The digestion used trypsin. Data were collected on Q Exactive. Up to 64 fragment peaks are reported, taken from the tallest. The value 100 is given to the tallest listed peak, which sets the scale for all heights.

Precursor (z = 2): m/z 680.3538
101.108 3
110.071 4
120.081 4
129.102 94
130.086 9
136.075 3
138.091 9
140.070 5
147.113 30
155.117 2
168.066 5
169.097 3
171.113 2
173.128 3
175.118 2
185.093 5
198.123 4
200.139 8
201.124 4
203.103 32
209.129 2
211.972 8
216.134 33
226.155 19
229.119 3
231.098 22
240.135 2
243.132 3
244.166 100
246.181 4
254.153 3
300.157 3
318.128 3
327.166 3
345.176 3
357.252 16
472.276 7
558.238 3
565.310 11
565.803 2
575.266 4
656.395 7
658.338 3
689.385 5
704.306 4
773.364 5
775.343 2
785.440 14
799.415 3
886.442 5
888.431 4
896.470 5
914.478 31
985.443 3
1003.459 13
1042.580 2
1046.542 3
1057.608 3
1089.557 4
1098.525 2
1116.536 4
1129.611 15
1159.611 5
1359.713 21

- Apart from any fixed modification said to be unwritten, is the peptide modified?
  The answer is no.

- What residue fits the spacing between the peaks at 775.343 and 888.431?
  A residue mass of 113.084, that of leucine or isoleucine (L/I), matches the observed gap of 113.088.

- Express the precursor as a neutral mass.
  The value is 1358.693 Da, the product of (m/z − 1.00728) and 2.

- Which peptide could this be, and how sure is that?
  TESKEEAIDLPK, 99%

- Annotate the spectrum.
  244.166,y2
129.102,y1-H2O
216.134,internal SK
203.103,a2
914.478,y8
147.113,y1
231.098,b2
226.155,y2-H2O
357.252,y3
1129.611,y10
785.440,y7
1003.459,b9
565.310,y10(2+)
130.086,y1-NH3
472.276,y4
656.395,y6
896.470,y8-H2O
888.431,b8
575.266,b5
198.123,internal SK-H2O
201.124,internal ID-CO
1116.536,b10
704.306,b6
101.108,imm K
318.128,b3
985.443,b9-H2O
558.238,b5-NH3
345.176,internal ESK
229.119,internal ID
327.166,internal ESK-H2O
300.157,internal AID
1042.580,y9
1098.525,b10-H2O
775.343,b7

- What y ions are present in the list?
  y1, y2, y3, y4, y6, y7, y8, y9 and y10.

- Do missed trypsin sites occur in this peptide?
  It contains 1, located after K4.

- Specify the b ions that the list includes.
  b2, b3, b5, b6, b7, b8, b9 and b10.